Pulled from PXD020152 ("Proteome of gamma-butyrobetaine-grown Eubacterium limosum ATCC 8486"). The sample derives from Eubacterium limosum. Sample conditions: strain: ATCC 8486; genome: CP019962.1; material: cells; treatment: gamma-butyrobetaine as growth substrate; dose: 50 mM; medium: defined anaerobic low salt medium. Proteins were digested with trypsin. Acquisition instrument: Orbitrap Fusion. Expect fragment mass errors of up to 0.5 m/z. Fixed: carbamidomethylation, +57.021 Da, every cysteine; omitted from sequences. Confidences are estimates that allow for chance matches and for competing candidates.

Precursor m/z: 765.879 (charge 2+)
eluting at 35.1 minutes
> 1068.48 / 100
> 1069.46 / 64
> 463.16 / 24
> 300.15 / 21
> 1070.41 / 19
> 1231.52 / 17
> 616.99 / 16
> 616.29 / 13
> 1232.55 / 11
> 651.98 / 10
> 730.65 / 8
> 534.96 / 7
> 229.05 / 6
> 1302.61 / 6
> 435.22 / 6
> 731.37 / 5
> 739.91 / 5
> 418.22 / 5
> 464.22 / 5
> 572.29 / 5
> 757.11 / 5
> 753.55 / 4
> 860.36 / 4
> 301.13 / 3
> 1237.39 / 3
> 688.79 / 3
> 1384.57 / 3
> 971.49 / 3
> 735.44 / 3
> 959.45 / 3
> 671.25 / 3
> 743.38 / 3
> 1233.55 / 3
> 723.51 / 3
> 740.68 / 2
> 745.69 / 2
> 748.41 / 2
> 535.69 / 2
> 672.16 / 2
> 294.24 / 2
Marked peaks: 294.24 y2 +FK; 572.29 y4 +DY; 671.25 y5 +V; 971.49 y8 +NSV; 1068.48 y9 +P; 534.96 y9^2; 1231.52 y10 +Y; 616.29 y10^2; 1302.61 y11 +A; 651.98 y11^2; 229.05 b2 +DL; 300.15 b3 +A; 463.16 b4 +Y; 860.36 b8; 959.45 b9 +V; 1237.39 b11 +DY; 1384.57 b12 +F; 743.38 b7-18; 435.22 a4; 464.22 b4+i; 1069.46 y9+i; 1232.55 y10+i
Putative IDs:
- DLAYPNSVVDYFK: 0.99
PTMs: none
Theoretical neutral mass: 1529.7402 Da
Matched intensity: 77%
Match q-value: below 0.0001
Measured neutral mass: 1529.743 Da
Residues the ladder does not order: D1-L2, N6-V8, D10-Y11